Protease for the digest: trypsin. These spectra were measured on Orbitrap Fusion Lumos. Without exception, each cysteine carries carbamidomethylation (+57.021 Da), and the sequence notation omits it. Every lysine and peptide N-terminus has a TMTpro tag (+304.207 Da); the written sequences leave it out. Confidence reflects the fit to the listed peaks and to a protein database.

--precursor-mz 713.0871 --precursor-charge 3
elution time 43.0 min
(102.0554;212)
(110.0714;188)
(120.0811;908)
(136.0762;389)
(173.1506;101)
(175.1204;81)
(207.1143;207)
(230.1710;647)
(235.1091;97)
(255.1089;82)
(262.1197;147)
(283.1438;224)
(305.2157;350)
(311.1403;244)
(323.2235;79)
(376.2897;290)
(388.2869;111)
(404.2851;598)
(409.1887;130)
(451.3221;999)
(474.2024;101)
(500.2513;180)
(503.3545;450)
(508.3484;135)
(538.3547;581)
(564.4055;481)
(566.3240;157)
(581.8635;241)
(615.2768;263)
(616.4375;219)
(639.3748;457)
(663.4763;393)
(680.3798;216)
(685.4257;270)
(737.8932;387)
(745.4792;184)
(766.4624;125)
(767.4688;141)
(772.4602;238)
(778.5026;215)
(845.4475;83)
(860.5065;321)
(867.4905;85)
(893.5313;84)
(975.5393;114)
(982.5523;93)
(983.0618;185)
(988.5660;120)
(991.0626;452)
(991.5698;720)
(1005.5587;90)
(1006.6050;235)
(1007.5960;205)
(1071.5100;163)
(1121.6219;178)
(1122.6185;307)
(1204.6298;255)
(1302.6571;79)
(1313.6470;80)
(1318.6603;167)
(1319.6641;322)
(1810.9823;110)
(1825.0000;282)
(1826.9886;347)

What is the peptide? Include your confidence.
1. VVIEDDRIDDVLK (confidence 99%)

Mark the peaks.
451.3221,y1
564.4055,y2
663.4763,y3
778.5026,y4
893.5313,y5
581.8635,y7++
639.3748,y8++
867.4905,y12++
404.2851,b1
503.3545,b2
616.4375,b3
745.4792,b4
860.5065,b5
975.5393,b6
566.3240,b7++
680.3798,b9++
737.8932,b10++
376.2897,a1
500.2513,internal DDRI
102.0554,immonium E
305.2157,intact tag

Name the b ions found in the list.
b1, b2, b3, b4, b5, b6, b7, b9 and b10.